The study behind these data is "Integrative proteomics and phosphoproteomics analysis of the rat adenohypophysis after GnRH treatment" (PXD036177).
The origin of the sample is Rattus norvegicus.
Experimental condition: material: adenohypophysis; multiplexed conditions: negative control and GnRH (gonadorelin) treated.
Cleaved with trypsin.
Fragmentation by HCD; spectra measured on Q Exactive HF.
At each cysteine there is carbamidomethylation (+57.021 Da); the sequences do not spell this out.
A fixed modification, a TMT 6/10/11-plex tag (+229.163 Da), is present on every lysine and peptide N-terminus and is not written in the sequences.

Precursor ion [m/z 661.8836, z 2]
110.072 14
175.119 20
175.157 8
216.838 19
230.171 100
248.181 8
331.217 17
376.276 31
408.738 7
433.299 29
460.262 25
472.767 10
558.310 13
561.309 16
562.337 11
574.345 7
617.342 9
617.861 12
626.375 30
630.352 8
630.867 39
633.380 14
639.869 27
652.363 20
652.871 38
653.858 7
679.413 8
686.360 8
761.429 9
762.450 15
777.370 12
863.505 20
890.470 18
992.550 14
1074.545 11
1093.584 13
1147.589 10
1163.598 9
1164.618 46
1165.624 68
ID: TETVTEGK 0.99
Modified residues: only the fixed ones
Chemical formula: C51[13C]8H101N11[15N]2O20
Monoisotopic mass: 1321.7495 Da
Intensity explained: 43%
Bond coverage: 6 of 7
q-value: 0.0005
From protein: G protein-regulated inducer of neurite outgrowth 1 (Gprin1, A0A8I6AJM0)
Residues: 438-445
Species: Rattus norvegicus
Peaks accounted for:
230.17 intact tag
331.22 b_1
376.28 y_1
433.30 y_2
460.26 b_2
561.31 b_3
562.34 y_3
652.87 parent-H2O^2
761.43 b_5
762.45 y_5
863.51 y_6
890.47 b_6
992.55 y_7